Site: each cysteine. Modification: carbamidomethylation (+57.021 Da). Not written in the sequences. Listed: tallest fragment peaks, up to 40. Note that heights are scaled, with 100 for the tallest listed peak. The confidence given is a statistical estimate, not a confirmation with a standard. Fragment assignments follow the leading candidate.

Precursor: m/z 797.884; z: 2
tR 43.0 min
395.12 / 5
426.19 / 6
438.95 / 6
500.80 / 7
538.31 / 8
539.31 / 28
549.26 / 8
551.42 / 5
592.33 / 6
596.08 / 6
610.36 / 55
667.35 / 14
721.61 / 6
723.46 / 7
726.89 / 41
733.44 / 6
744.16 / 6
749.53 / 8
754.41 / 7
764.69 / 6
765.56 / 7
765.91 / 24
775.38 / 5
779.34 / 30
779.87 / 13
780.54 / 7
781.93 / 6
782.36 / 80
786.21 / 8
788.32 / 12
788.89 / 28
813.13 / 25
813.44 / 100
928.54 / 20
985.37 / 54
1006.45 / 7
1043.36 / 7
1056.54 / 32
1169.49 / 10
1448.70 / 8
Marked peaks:
y8 813.44
y9 +D 928.54
y10 +G 985.37
y11 +A 1056.54
y12 +L 1169.49
y15^2 +PDA 726.89
b5 426.19
b6 +L 539.31
b7 +A 610.36
b8 +G 667.35
b9 +D 782.36
b16 1448.70
b7-H2O 592.33
a9 754.41
precursor-H2O^2 788.89
Putative peptide: AAPDALAGDPPAENSAK - probable, 90%
Share of listed intensity explained: 67%
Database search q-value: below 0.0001
Measured neutral mass: 1593.753 Da
Order not fixed by the main ion series: P3-A5, P10-A16

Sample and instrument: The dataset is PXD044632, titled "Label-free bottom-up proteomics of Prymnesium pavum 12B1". In terms of species, the sample is from Prymnesium parvum. Protein cleavage by trypsin. Instrument: Orbitrap Fusion, CID. Low-resolution MS/MS; allow 0.5 m/z on fragment masses.